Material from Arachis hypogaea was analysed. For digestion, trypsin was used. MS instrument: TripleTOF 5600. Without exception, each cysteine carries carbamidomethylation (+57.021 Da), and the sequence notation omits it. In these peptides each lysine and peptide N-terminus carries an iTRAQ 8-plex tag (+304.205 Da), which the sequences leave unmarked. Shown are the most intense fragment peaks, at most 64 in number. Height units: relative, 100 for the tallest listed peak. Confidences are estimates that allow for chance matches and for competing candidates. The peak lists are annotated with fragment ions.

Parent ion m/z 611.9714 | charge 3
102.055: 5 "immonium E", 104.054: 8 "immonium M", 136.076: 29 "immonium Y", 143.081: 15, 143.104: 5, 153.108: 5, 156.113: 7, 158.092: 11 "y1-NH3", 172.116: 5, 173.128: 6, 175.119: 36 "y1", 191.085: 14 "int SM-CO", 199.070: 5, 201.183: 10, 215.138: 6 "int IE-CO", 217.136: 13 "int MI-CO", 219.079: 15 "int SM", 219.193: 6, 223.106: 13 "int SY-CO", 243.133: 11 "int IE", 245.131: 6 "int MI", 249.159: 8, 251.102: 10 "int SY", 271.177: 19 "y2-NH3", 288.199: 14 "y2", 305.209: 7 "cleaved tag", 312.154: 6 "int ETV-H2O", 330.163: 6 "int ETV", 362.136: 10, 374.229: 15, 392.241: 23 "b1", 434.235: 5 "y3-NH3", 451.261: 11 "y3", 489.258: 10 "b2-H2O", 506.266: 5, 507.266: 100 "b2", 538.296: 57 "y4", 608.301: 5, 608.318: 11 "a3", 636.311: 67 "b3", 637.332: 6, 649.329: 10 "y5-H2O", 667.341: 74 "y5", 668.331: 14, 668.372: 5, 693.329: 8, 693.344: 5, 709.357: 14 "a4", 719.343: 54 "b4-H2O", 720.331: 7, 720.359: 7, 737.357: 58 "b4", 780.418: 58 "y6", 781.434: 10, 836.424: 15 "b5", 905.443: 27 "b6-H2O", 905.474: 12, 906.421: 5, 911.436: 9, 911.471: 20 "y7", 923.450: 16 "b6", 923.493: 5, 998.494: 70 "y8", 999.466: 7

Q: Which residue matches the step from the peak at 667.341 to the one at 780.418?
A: The gap equals 113.077 and corresponds to leucine or isoleucine (L/I), which has a residue mass of 113.084.

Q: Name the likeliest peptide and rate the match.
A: SDETVSMIESYLR
Confidence: high

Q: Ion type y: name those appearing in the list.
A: y1, y2, y3, y4, y5, y6, y7 and y8.

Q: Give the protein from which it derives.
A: Aconitate hydratase (Ahy_Scaffold1g107159, A0A444WUR2), residues 332 to 344.

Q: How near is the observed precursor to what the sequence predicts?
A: Error in ppm: -11.4 (calculated m/z 611.9784).

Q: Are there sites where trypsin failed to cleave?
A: Zero.